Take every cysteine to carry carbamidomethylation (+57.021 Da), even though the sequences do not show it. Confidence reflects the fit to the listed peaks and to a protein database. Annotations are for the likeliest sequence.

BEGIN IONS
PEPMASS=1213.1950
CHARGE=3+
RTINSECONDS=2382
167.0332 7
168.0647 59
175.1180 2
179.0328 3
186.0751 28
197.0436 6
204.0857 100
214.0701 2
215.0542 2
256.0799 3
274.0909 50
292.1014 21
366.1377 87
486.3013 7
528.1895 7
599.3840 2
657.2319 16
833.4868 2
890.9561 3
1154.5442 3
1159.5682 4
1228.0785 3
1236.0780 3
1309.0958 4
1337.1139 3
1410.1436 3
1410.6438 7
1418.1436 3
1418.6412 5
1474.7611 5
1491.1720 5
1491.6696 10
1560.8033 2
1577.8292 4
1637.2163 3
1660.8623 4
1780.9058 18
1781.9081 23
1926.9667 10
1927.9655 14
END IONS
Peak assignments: none
Peptide: no confident match
Precursor neutral mass: 3636.563 Da

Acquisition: Digest: trypsin. Precursors were fragmented using HCD.